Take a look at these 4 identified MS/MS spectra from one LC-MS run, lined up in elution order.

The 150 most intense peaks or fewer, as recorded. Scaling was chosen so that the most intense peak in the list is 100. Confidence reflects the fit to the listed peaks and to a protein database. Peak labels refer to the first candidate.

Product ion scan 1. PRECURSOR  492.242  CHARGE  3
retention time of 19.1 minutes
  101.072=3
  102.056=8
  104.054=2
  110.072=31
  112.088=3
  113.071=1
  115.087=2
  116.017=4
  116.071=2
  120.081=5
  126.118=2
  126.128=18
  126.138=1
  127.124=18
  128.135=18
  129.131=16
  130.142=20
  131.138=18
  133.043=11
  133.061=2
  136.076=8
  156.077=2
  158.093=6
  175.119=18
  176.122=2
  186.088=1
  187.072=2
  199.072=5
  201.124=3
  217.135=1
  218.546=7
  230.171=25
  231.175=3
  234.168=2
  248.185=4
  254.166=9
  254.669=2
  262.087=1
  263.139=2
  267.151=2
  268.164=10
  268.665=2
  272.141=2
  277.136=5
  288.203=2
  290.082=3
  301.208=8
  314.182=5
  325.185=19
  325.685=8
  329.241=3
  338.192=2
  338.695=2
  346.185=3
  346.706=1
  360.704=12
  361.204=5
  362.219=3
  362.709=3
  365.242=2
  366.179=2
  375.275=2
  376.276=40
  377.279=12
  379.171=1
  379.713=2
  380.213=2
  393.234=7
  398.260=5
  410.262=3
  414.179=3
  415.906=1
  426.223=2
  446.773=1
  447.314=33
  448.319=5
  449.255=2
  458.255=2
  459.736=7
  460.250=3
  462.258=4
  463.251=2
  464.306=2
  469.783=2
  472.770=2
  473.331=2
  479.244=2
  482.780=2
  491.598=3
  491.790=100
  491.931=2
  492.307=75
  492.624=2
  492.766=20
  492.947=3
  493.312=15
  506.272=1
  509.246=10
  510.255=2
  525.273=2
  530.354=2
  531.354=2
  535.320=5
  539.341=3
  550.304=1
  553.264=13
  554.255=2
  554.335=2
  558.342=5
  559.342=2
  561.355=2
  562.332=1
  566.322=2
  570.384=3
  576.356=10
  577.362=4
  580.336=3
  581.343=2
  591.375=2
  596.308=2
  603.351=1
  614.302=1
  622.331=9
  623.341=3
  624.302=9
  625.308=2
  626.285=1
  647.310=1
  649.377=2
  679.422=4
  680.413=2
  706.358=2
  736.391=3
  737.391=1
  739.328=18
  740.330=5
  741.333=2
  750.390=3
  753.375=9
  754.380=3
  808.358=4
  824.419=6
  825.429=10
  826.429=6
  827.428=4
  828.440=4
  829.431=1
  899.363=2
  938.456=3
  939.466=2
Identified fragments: 376.276 = y1 +K(+229.16), 447.314 = y2 +A, 576.356 = y3 +E, 736.391 = y4 +C(+57.02), 393.234 = b1 +(+229.16)-Y, 553.264 = b2 +C(+57.02), 624.302 = b3 +A, 739.328 = b4 +D, 899.363 = b5 +C(+57.02), 558.342 = y3-H2O, 365.242 = a1, 525.273 = a2, 596.308 = a3, 102.056 = immonium E, 133.043 = immonium C(cam), 136.076 = immonium Y, 230.171 = whole tag, 126.118 = reporter, 126.128 = reporter, 127.124 = reporter, 128.135 = reporter, 129.131 = reporter, 130.142 = reporter, 131.138 = reporter, 231.175 = whole tag isotope, 377.279 = y1 isotope, 448.319 = y2 isotope, 559.342 = y3-H2O isotope, 577.362 = y3 isotope, 625.308 = b3 isotope, 737.391 = y4 isotope, 740.330 = b4 isotope, 741.333 = b4 2nd isotope
Suggested sequence: (+229.16)-YC(+57.02)ADC(+57.02)EAK(+229.16) (99%)
Chemical formula: C56[13C]8H101N13[15N]2O20S2; Bond coverage: 7 of 7; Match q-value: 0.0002; Organism: Rattus norvegicus
Probable second peptide in the scan: (+229.16)-APHNAMLYGNR [z=3] - 175.119 = y1, 346.185 = y3, 398.260 = b2, 509.246 = y4, 535.320 = b3, 622.331 = y5, 753.375 = y6, 938.456 = y8

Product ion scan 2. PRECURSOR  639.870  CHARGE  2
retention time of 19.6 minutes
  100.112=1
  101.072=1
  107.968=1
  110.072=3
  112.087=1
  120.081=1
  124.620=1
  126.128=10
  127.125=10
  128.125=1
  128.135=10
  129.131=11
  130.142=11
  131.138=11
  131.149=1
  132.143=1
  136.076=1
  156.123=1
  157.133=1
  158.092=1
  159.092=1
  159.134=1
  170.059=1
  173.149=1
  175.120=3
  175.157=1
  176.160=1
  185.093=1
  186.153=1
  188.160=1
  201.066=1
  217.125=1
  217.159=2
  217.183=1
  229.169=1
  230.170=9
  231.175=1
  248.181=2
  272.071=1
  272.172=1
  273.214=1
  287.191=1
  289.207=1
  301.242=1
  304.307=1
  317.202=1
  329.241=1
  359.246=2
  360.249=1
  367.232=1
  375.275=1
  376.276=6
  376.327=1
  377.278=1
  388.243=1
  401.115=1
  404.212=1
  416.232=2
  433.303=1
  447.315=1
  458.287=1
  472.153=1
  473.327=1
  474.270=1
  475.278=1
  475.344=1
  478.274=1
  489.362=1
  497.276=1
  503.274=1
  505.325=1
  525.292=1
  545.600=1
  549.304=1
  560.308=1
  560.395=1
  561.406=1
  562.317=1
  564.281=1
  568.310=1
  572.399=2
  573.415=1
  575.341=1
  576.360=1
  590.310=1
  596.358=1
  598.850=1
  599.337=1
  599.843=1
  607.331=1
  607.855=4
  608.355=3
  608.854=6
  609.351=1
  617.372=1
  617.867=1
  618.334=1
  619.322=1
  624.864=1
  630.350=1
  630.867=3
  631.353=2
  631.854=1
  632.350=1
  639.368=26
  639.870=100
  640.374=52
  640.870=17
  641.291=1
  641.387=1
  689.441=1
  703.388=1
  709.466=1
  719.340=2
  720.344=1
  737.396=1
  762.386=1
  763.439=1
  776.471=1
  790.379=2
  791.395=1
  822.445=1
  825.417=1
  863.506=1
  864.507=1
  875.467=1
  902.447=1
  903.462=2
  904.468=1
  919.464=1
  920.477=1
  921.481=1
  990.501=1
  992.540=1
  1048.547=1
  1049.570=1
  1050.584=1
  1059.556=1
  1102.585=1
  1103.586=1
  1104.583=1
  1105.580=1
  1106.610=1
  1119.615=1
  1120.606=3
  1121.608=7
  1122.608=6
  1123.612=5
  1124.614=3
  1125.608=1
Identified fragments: 376.276 = y1 +K(+229.16), 489.362 = y2 +L, 560.395 = y3 +A, 689.441 = y4 +E, 776.471 = y5 +S, 863.506 = y6 +S, 992.540 = y7 +E, 287.191 = b1 +(+229.16)-G, 416.232 = b2 +E, 719.340 = b5 +SSE, 790.379 = b6 +A, 903.462 = b7 +L, 359.246 = y1-NH3, 388.243 = a2, 475.278 = a3, 762.386 = a6, 875.467 = a7, 630.867 = prec-H2O++, 631.353 = prec-NH3++, 639.870 = prec++, 230.170 = whole tag, 126.128 = reporter, 127.125 = reporter, 128.125 = reporter, 128.135 = reporter, 129.131 = reporter, 130.142 = reporter, 131.138 = reporter, 131.149 = reporter, 132.143 = reporter isotope, 231.175 = whole tag isotope, 360.249 = y1-NH3 isotope, 377.278 = y1 isotope, 631.854 = prec-NH3++ isotope, 640.374 = prec++ isotope, 640.870 = prec++ 2nd isotope, 720.344 = b5 isotope, 864.507 = y6 isotope, 904.468 = b7 isotope
Suggested sequence: (+229.16)-GESSEALK(+229.16) (99%)
Chemical formula: C49[13C]8H97N11[15N]2O19; Bond coverage: 7 of 7; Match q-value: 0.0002

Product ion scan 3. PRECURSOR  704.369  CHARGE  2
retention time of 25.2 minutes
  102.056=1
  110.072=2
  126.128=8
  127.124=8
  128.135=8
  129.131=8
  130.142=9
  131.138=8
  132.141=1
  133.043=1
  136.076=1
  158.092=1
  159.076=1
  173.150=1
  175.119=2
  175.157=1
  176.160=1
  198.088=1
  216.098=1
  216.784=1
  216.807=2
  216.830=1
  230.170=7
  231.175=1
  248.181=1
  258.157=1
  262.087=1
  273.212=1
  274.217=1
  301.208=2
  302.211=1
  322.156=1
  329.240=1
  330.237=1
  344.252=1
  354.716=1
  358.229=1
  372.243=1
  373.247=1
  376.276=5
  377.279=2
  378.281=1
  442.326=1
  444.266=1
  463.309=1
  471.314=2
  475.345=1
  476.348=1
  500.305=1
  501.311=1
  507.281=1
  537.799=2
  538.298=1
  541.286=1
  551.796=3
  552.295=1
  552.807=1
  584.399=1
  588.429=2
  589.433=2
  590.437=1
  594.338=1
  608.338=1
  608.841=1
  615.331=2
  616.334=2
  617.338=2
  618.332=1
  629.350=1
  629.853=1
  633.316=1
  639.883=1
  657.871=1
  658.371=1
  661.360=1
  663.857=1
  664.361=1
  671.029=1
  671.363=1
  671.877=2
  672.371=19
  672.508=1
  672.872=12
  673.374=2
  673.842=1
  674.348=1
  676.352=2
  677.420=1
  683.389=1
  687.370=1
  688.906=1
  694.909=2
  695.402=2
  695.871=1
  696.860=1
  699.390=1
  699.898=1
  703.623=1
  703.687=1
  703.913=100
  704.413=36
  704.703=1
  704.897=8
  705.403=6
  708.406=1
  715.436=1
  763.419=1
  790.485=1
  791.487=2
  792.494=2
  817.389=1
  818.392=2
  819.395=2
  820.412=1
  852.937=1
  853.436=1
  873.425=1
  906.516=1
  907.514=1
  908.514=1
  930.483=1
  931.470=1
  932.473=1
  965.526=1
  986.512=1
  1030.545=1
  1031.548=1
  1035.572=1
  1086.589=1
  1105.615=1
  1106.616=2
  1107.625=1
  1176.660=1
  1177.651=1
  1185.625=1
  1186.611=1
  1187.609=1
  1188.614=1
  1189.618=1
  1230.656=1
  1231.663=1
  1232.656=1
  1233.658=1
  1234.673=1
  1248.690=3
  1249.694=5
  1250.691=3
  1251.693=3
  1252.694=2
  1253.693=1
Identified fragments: 175.119 = y1 +R, 322.156 = y2 +M(+15.99), 358.229 = b1 +(+229.16)-Q, 471.314 = b2 +L, 584.399 = b3 +I, 715.436 = b4 +M, 1086.589 = b7 +QNE, 158.092 = y1-NH3, 258.157 = y2-CH4SO, 873.425 = y7-CH4SO, 986.512 = y8-CH4SO, 330.237 = a1, 672.371 = prec-CH4SO++, 102.056 = immonium E, 230.170 = whole tag, 126.128 = reporter, 127.124 = reporter, 128.135 = reporter, 129.131 = reporter, 130.142 = reporter, 131.138 = reporter, 132.141 = reporter isotope, 231.175 = whole tag isotope, 672.872 = prec-CH4SO++ isotope, 673.374 = prec-CH4SO++ 2nd isotope
Suggested sequence: (+229.16)-QLIMQNEM(+15.99)R (90%)
Chemical formula: C55[13C]4H103N16[15N]O18S2; Bond coverage: 6 of 8; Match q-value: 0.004; Organism: Rattus norvegicus

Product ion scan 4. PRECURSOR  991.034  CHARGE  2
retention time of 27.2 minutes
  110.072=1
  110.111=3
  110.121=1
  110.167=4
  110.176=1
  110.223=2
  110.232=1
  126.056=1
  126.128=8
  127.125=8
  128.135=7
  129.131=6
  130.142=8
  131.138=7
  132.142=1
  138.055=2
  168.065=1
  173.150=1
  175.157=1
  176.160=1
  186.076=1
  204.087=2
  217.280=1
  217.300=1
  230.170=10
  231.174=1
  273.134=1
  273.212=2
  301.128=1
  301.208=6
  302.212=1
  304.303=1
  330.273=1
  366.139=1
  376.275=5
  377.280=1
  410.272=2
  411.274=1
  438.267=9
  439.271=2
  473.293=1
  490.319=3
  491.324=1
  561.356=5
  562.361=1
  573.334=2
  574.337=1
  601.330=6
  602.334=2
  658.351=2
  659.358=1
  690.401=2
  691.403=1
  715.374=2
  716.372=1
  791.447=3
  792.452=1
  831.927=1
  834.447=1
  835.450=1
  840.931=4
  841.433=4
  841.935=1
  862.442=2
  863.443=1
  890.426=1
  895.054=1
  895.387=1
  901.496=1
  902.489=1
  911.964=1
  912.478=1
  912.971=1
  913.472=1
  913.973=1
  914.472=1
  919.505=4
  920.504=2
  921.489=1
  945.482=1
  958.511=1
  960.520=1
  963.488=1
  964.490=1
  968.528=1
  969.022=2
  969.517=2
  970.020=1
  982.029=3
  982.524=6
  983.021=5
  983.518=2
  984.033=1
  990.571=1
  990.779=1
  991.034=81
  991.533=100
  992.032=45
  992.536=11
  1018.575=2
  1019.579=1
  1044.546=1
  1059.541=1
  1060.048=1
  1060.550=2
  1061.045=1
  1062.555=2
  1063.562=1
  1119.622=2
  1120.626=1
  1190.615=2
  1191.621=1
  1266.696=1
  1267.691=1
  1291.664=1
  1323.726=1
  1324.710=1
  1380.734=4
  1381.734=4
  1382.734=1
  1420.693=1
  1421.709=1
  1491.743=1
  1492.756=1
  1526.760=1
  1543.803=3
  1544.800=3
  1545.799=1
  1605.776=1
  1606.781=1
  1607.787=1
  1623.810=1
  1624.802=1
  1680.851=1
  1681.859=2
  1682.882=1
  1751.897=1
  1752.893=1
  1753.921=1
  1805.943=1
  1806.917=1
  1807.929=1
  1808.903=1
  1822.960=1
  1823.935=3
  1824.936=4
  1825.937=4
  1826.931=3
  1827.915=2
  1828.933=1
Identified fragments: 376.275 = y1 +K(+229.16), 490.319 = y2 +N, 561.356 = y3 +A, 690.401 = y4 +E, 791.447 = y5 +T, 919.505 = y6 +Q, 1018.575 = y7 +V, 1119.622 = y8 +T, 1266.696 = y9 +F, 1380.734 = y11 +GG, 1543.803 = y12 +Y, 1680.851 = y13 +H, 840.931 = y13++, 301.208 = b1 +(+229.16)-A, 438.267 = b2 +H, 601.330 = b3 +Y, 658.351 = b4 +G, 715.374 = b5 +G, 862.442 = b6 +F, 963.488 = b7 +T, 1062.555 = b8 +V, 1190.615 = b9 +Q, 1291.664 = b10 +T, 1491.743 = b12 +EA, 1605.776 = b13 +N, 473.293 = y2-NH3, 901.496 = y6-H2O, 1526.760 = y12-NH3, 831.927 = y13-H2O++, 945.482 = b7-H2O, 1044.546 = b8-H2O, 273.212 = a1, 410.272 = a2, 573.334 = a3, 834.447 = a6, 982.029 = prec-H2O++, 982.524 = prec-NH3++, 991.034 = prec++, 273.134 = internal HY-CO, 301.128 = internal HY, 110.072 = immonium H, 230.170 = whole tag, 126.128 = reporter, 127.125 = reporter, 128.135 = reporter, 129.131 = reporter, 130.142 = reporter, 131.138 = reporter, 132.142 = reporter isotope, 231.174 = whole tag isotope, 302.212 = b1 isotope, 377.280 = y1 isotope, 411.274 = a2 isotope, 439.271 = b2 isotope, 491.324 = y2 isotope, 562.361 = y3 isotope, 574.337 = a3 isotope, 602.334 = b3 isotope, 659.358 = b4 isotope, 691.403 = y4 isotope, 716.372 = b5 isotope, 792.452 = y5 isotope, 835.450 = a6 isotope, 841.433 = y13++ isotope, 841.935 = y13++ 2nd isotope, 863.443 = b6 isotope, 920.504 = y6 isotope, 964.490 = b7 isotope, 983.021 = prec-NH3++ isotope, 983.518 = prec-NH3++ 2nd isotope, 991.533 = prec++ isotope, 992.032 = prec++ 2nd isotope, 992.536 = prec++ 3rd isotope, 1019.579 = y7 isotope, 1063.562 = b8 isotope, 1120.626 = y8 isotope, 1191.621 = b9 isotope, 1267.691 = y9 isotope, 1381.734 = y11 isotope, 1382.734 = y11 2nd isotope, 1492.756 = b12 isotope, 1544.800 = y12 isotope, 1545.799 = y12 2nd isotope, 1606.781 = b13 isotope, 1607.787 = b13 2nd isotope, 1681.859 = y13 isotope
Suggested sequence: (+229.16)-AHYGGFTVQTEANK(+229.16) (99%)
Chemical formula: C83[13C]8H139N21[15N]2O26; Bond coverage: 13 of 13; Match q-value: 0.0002; Organism: Rattus norvegicus

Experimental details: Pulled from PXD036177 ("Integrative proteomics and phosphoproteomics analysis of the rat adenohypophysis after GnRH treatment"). Sample species: Rattus norvegicus. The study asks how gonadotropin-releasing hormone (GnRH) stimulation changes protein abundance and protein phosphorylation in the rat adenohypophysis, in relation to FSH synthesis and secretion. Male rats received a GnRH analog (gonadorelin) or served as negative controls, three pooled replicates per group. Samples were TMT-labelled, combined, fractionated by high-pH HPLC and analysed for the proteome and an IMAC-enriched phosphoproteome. Recorded for this sample: material: adenohypophysis; multiplexed conditions: negative control and GnRH (gonadorelin) treated. The digest was prepared with trypsin. Run on Q Exactive HF, fragmented with HCD.